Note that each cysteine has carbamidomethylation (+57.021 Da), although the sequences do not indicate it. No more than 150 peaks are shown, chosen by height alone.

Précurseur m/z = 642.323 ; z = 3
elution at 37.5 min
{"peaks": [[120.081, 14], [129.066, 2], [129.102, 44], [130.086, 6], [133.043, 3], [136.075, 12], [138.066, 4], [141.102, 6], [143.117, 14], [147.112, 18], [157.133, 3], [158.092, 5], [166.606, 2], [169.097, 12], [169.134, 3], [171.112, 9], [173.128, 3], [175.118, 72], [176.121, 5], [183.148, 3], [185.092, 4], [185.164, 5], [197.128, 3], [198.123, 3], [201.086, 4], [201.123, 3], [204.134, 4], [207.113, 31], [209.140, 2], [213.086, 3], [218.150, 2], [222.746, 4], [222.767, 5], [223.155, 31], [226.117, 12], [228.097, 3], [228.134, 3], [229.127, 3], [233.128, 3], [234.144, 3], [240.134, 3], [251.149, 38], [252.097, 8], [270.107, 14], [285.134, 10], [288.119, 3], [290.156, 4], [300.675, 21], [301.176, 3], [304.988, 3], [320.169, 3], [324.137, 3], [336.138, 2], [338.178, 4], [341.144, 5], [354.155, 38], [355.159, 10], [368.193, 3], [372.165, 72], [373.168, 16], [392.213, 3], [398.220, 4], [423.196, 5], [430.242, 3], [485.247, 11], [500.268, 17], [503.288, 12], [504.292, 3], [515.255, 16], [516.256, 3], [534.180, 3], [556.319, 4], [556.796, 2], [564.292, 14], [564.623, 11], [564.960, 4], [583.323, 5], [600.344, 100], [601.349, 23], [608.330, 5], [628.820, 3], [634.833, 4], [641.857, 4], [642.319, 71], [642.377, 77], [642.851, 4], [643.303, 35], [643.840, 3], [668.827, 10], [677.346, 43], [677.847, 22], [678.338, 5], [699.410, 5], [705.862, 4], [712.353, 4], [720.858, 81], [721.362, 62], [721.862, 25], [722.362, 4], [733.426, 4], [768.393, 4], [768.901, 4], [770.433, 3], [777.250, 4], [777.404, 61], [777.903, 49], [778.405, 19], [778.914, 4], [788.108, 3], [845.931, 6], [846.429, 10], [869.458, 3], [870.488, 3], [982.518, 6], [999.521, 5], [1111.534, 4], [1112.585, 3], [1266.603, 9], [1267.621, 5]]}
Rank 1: SFHLSPQEQSIRPQDR
Confidence in the match: near certain, 99%
Theoretical neutral mass: 1923.9551 Da
Bonds covered: 8 of 15
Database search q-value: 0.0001
Protein: Kinetochore-associated protein DSN1 homolog (Dsn1, Q9CYC5)
Taxon: Mus musculus
Measured neutral mass: 1923.947 Da
Labelled peaks:
* 120.081 = imm F
* 158.092 = y1-17
* 173.128 = int LS-28
* 175.118 = y1
* 176.121 = y1 M+1
* 185.092 = int SP
* 198.123 = int PQ-28
* 201.123 = int LS
* 207.113 = a2
* 223.155 = int HL-28
* 226.117 = int PQ
* 251.149 = int HL
* 285.134 = int FH
* 320.169 = int HLS-18
* 338.178 = int HLS
* 341.144 = int PQD
* 354.155 = b3-18
* 355.159 = int PQE
* 372.165 = b3
* 373.168 = b3 M+1
* 398.220 = int FHL
* 485.247 = b4
* 500.268 = y8(2+)
* 515.255 = y4
* 516.256 = y4 M+1
* 564.292 = y14(3+)
* 564.623 = y14(3+) M+1
* 564.960 = y14(3+) M+2
* 628.820 = y10(2+)
* 642.319 = parent(3+)
* 668.827 = y11-17(2+)
* 677.346 = y11(2+)
* 677.847 = y11(2+) M+1
* 705.862 = b12(2+)
* 712.353 = y12-17(2+)
* 720.858 = y12(2+)
* 721.362 = y12(2+) M+1
* 721.862 = y12(2+) M+2
* 722.362 = y12(2+) M+3
* 768.393 = y13-18(2+)
* 768.901 = y13-18(2+) M+1
* 777.404 = y13(2+)
* 777.903 = y13(2+) M+1
* 778.405 = y13(2+) M+2
* 845.931 = y14(2+)
* 846.429 = y14(2+) M+1
* 982.518 = y8-17
* 999.521 = y8
* 1111.534 = y9-17

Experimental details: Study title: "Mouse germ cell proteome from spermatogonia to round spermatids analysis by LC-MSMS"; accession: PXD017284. Sample: Mus musculus. The peptides come from proteins digested with trypsin. Which instrument and fragmentation? Q Exactive HF and HCD.